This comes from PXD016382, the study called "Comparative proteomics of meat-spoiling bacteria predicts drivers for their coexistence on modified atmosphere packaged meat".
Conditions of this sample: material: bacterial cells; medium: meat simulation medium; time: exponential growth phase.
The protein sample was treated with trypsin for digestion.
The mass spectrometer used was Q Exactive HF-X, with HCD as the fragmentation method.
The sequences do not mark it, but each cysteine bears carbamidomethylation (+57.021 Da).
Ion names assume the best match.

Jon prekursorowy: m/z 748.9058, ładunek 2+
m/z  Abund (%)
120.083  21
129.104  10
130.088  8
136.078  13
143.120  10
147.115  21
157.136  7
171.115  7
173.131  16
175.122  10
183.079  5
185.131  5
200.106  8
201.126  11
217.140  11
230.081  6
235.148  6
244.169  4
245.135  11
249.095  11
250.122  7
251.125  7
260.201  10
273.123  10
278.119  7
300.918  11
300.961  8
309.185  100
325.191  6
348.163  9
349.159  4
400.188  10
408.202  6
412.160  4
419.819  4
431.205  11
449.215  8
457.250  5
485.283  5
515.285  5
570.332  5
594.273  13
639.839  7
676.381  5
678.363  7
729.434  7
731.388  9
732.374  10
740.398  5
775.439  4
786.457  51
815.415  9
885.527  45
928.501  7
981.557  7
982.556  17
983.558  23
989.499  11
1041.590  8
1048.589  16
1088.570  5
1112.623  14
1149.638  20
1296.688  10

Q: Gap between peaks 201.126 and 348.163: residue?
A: The gap is 147.037, which matches methionine (M) with oxidation, residue mass 147.035.

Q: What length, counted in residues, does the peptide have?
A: Residue count: 13.

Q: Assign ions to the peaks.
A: [(147.115, "y1 +K"), (260.201, "y2 +L"), (729.434, "y6"), (786.457, "y7 +G"), (885.527, "y8 +V"), (1048.589, "y9 +Y"), (1149.638, "y10 +T"), (1296.688, "y11 +M[Oxidation]"), (201.126, "b2 +SL"), (348.163, "b3 +M[Oxidation]"), (449.215, "b4 +T"), (129.104, "y1-18"), (130.088, "y1-17"), (639.839, "y11-18^2"), (431.205, "b4-18"), (594.273, "b5-18"), (173.131, "a2"), (412.160, "internal-M[Oxidation]TY"), (136.078, "imm. Y")]

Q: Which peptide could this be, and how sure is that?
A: SLM[Oxidation]TYVGNQNLLK
Conf.: firm, 99%

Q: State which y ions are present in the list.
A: y1, y2, y6, y7, y8, y9, y10 and y11.

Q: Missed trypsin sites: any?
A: Zero missed sites.

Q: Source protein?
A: Cd(2+)-exporting ATPase (cadA, A0A7Z8CZW0, Carnobacterium divergens), residues 348 to 360.